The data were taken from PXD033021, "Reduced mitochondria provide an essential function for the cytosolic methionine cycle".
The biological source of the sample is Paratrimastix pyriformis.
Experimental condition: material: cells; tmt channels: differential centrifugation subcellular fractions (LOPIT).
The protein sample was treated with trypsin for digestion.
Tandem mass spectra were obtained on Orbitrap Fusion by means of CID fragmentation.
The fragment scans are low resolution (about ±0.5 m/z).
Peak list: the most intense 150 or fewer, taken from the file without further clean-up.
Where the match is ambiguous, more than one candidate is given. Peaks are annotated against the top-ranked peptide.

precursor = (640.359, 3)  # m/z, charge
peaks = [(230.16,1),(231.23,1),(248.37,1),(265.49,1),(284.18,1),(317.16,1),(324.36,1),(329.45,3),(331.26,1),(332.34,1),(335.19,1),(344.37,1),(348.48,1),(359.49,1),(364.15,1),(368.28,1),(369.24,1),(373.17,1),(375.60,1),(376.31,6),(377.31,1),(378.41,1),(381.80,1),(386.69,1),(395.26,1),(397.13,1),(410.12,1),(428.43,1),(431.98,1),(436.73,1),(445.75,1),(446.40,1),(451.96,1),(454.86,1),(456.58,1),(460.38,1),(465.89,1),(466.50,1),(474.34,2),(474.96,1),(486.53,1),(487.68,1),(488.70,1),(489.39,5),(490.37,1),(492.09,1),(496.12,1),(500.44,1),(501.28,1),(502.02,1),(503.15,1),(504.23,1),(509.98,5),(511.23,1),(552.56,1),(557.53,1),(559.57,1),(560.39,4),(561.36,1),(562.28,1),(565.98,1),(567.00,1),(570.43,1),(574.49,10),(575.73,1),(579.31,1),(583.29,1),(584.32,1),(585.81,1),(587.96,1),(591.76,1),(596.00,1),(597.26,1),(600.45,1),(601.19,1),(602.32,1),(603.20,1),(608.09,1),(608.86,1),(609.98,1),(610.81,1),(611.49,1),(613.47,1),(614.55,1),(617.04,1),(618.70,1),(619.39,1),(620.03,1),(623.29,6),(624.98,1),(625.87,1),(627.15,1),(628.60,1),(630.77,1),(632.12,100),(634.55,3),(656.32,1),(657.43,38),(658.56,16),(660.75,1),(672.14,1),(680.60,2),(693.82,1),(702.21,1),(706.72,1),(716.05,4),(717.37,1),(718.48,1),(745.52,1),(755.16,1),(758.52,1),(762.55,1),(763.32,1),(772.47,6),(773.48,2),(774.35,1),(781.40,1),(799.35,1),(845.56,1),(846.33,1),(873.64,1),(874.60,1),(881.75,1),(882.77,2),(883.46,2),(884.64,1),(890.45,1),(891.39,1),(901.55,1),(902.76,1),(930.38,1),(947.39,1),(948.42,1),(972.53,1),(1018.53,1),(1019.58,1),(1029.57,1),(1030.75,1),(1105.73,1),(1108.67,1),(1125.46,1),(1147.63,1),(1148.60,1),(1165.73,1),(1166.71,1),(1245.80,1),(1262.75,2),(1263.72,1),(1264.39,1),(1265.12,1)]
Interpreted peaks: 376.31 -> y1 +K(tmt), 489.39 -> y2 +L, 560.39 -> y3 +A, 657.43 -> y4 +P, 329.45 -> y4++, 509.98 -> b8++, 632.12 -> b10++ +ED, 716.05 -> b12++ +PA, 883.46 -> y6-H2O, 574.49 -> b9++ or b3, 634.55 -> p-H2O+++, 377.31 -> y1 isotope, 490.37 -> y2 isotope, 561.36 -> y3 isotope, 658.56 -> y4 isotope, 884.64 -> y6-H2O isotope
Proposed sequence: (tmt)-RSTSTQGAEDPALK(tmt)
Posterior probability: 99%
Molecular formula: C75[13C]8H141N21[15N]2O28
Theoretical neutral mass: 1918.0525 Da
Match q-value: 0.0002
Source protein: Ribosomal biogenesis regulatory protein (PAPYR_5147, A0ABQ8UJU4)
Residues: 239-252
Organism: Paratrimastix pyriformis
Measured neutral mass: 1918.055 Da
Residues the ladder does not order: R1-A8, E9-D10